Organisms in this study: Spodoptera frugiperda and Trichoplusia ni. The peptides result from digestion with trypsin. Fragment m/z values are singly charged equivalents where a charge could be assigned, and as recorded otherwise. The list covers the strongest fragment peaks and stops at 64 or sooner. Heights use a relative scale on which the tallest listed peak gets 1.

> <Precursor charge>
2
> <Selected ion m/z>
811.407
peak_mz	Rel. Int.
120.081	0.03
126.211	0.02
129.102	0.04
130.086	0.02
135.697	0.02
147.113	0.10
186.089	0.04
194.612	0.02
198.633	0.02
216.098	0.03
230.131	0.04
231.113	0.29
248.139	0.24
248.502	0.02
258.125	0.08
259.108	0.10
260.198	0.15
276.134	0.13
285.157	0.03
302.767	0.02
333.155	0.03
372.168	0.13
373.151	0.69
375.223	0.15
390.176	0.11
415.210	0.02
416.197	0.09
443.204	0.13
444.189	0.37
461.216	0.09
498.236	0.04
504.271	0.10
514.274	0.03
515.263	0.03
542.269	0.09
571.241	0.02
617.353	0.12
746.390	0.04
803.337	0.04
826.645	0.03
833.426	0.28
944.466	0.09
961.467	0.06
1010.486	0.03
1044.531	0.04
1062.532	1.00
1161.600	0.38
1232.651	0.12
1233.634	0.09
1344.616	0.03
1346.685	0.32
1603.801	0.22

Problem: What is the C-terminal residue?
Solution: Lysine [K].

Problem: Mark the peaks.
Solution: y1 +K 147.113; y2 +L 260.198; y3 +D 375.223; y4 +E 504.271; y5 +L 617.353; y6 +E 746.390; y7 +S 833.426; y8 +Q 961.467; y9 +T 1062.532; y10 +V 1161.600; y11 +A 1232.651; y12 +N 1346.685; b2 +QF 276.134; b3 +N 390.176; b4 +A 461.216; y1-H2O 129.102; y1-NH3 130.086; y8-NH3 944.466; y9-H2O 1044.531; b2-H2O 258.125; b2-NH3 259.108; b3-H2O 372.168; b3-NH3 373.151; b4-H2O 443.204; b4-NH3 444.189; b5-H2O 542.269; b12-H2O 1344.616; a2 248.139; internal NA 186.089; internal QS 216.098; internal NAV 285.157; internal FNA 333.155; immonium F 120.081

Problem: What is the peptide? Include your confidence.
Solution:
* QFNAVTQSELEDLK: 0.99

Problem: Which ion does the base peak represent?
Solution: m/z 1062.532 is y9: the last 9 residues (TQSELEDLK), charge 1+.

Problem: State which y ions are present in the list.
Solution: y1, y2, y3, y4, y5, y6, y7, y8, y9, y10, y11 and y12.